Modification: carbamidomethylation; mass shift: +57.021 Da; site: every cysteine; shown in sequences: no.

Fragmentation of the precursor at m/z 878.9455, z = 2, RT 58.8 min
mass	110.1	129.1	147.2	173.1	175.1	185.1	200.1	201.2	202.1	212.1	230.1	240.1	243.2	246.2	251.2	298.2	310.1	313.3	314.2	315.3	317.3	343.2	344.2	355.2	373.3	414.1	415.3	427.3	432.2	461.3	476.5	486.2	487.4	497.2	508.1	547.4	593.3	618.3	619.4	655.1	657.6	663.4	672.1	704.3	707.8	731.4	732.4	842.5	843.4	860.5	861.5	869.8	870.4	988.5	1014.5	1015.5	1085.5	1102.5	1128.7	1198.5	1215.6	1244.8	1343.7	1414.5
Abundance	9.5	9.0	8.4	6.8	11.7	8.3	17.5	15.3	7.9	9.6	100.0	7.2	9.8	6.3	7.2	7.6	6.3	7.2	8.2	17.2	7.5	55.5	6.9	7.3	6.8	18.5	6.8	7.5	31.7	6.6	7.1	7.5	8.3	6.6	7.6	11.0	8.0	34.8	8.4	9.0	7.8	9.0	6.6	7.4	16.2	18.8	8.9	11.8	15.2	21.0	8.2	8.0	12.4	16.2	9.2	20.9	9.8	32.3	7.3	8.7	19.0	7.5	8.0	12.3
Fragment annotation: 147.2: y(1) | 432.2: y(3) | 547.4: y(4) | 618.3: y(5) | 731.4: y(6) | 860.5: y(7) | 988.5: y(8) | 1102.5: y(9) | 1215.6: y(10) | 1343.7: y(11) | 707.8: y(12)²⁺ | 230.1: b(2) | 343.2: b(3) | 414.1: b(4) | 129.1: y(1)-H2O | 842.5: y(7)-H2O | 843.4: y(7)-NH3 | 1085.5: y(9)-NH3 | 1198.5: y(10)-NH3 | 663.4: y(11)-H2O²⁺ | 212.1: b(2)-H2O | 869.8: parent-H2O²⁺ | 619.4: y(5)+i | 732.4: y(6)+i | 861.5: y(7)+i
Leading candidate: DNIAQLNQEIADREK [0.99]
Mods: none
Molecular formula: C72H121N23O28
Calculated mass: 1755.8751 Da
Explained intensity: 59%
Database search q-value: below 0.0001
Order not fixed by the main ion series: D1-N2, R13-E14

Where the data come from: Sample organism: Salmonella phage SPN3US. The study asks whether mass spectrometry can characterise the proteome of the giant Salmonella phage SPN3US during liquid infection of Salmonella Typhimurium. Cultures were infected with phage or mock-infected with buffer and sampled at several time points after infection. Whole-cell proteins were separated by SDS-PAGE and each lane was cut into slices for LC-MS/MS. Recorded for this sample: material: cells; medium: M9CA medium with glucose. Enzyme: trypsin. These spectra were measured on Orbitrap Fusion Lumos. Fragments were measured at unit resolution, so match them within 0.5 m/z.